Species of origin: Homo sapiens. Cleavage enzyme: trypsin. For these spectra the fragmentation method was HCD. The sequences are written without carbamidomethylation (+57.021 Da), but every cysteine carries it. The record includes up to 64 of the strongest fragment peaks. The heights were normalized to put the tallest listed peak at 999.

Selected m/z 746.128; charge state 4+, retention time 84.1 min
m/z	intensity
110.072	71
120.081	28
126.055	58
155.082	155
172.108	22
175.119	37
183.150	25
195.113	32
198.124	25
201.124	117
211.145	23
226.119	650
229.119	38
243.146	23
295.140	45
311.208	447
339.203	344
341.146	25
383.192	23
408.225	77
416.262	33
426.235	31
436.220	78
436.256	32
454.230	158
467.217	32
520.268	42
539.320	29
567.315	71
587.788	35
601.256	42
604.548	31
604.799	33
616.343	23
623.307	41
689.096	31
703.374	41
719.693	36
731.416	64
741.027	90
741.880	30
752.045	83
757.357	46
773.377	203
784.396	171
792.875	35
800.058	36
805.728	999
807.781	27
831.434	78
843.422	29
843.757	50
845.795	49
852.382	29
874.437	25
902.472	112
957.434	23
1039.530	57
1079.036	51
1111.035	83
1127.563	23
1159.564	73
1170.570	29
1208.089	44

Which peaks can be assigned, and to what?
{"imm. H": 110.072, "int. PG": 155.082, "y1": 175.119, "int. LP-CO": 183.150, "int. PP": 195.113, "a2": 201.124, "int. LP": 211.145, "int. PGA": 226.119, "b2": 229.119, "int. LPGA": 339.203, "b4": 383.192, "y3": 416.262, "a5": 426.235, "b5-H2O": 436.220, "int. PGAIP": 436.256, "b5": 454.230, "y9 2+": 520.268, "a6": 539.320, "b6": 567.315, "y5": 616.343, "y26 4+": 689.096, "y6": 703.374, "y20 3+": 741.027, "y13 2+": 741.880, "y21 3+": 773.377, "y22 3+": 805.728, "y7": 831.434, "y23 3+": 843.422, "y23 3+ isotope": 843.757, "y15 2+": 874.437, "y8": 902.472, "y9": 1039.530, "y20-CH4SO 2+": 1079.036, "y20 2+": 1111.035, "y21-CH4SO 2+": 1127.563, "y21 2+": 1159.564, "y10": 1170.570, "y22 2+": 1208.089}

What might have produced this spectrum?
DLPGAIPPPM(+15.99)SAAHQLQAMHAQSAELQR - 99%